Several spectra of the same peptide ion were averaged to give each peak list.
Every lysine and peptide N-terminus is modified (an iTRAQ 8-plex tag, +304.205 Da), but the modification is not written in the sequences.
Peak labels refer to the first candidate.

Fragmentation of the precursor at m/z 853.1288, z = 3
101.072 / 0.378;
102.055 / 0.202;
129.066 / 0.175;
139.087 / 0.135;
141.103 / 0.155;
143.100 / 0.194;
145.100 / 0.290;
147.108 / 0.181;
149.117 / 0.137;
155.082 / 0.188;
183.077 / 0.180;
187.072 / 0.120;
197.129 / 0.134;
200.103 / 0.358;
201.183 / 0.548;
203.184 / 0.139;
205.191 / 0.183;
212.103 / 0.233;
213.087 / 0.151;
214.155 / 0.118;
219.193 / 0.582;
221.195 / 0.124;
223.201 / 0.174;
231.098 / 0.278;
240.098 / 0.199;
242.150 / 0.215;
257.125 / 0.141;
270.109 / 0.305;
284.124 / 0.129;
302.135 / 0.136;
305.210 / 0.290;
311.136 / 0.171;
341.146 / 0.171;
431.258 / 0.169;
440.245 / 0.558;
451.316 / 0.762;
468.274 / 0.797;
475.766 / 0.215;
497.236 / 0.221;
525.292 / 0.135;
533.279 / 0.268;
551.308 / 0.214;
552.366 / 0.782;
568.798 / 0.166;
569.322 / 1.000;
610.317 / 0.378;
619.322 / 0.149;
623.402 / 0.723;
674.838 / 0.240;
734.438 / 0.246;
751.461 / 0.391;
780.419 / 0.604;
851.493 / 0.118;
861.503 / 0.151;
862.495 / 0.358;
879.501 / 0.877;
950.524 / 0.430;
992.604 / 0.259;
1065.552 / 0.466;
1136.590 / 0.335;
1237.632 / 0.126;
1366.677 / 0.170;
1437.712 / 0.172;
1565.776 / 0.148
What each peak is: 451.32 is y1, 552.37 is y2, 623.40 is y3, 751.46 is y4, 992.60 is y6, 468.27 is b1, 569.32 is b2, 780.42 is b4, 950.52 is b6, 1065.55 is b7, 1136.59 is b8, 1237.63 is b9, 1366.68 is b10, 1437.71 is b11, 1565.78 is b12, 734.44 is y4-NH3, 431.26 is y5-H2O++, 551.31 is b2-H2O, 187.07 is int. AD, 200.10 is int. AQ, 212.10 is int. PN, 213.09 is int. TE-H2O, 214.16 is int. QI-CO, 231.10 is int. TE, 242.15 is int. QI, 257.13 is int. QQ, 284.12 is int. ATE-H2O, 302.14 is int. ATE, 497.24 is int. PNVAD, 101.07 is imm(Q), 102.06 is imm(E), 305.21 is whole tag
Possible identities:
1) YTPNVADATEAQIQQATK (secure)
Mods: only the fixed ones
Matched intensity: 57%
Bonds covered: 14 of 17
Protein: Cytochrome bd-I ubiquinol oxidase subunit 1 (cydA, P0ABJ9)
Order not shown by the fragments: P3-N4, V5-A6, I13-Q14

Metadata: Organism: Escherichia coli. These are HCD spectra.